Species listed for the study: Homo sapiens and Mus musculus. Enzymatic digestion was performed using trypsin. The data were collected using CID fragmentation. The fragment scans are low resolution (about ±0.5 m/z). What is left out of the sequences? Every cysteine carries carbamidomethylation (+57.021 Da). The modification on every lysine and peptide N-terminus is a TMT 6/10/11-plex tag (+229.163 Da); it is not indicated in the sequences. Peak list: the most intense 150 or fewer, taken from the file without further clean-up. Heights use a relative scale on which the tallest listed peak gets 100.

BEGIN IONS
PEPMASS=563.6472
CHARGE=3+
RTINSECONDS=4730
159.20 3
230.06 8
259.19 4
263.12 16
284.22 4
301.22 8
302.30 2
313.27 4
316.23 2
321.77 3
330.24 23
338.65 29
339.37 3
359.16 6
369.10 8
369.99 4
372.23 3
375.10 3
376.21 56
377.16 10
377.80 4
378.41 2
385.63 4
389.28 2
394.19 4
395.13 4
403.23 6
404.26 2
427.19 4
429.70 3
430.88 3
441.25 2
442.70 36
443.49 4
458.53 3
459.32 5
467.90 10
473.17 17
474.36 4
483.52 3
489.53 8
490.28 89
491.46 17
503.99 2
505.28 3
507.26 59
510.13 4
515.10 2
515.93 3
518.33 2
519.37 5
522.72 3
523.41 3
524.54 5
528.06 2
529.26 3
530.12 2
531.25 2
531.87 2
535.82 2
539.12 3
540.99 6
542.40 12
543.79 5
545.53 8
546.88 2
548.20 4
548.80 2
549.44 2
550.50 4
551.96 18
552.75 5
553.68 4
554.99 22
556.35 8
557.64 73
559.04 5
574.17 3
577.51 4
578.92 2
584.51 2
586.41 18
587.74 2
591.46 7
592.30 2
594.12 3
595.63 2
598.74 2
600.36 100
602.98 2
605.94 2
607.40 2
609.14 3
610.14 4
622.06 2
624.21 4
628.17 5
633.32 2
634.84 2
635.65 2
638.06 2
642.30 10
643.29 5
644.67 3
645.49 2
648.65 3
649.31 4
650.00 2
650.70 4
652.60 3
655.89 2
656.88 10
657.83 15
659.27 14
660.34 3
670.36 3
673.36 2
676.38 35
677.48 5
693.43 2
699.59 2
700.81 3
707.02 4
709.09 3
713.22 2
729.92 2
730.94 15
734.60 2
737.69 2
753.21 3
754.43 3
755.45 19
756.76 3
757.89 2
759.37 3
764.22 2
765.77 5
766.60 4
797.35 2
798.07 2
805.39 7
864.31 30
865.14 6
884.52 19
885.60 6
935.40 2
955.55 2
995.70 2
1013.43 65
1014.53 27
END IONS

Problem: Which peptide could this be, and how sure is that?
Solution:
1. EPVSLEEWNK (prob. 99%)

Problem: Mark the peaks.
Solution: 338.65: y3^2, 359.16: b1, 369.10: b5-H2O^2, 376.21: y1, 377.16: y1 13C, 442.70: b6^2, 467.90: y5^2, 473.17: y2-NH3, 474.36: y2-NH3 13C, 490.28: y2, 491.46: y2 13C, 507.26: b7^2, 557.64: p-H2O^3, 600.36: b8^2, 642.30: b4, 643.29: b4 13C, 656.88: y9-H2O^2, 659.27: y3-NH3, 660.34: y3-NH3 13C, 676.38: y3, 677.48: y3 13C, 755.45: b5, 805.39: y4, 884.52: b6, 885.60: b6 13C, 1013.43: b7, 1014.53: b7 13C

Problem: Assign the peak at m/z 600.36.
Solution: m/z 600.36 corresponds to b8^2, i.e. the first 8 residues (EPVSLEEW), charge 2+.

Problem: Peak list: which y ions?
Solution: y1, y2, y3, y4 and y5.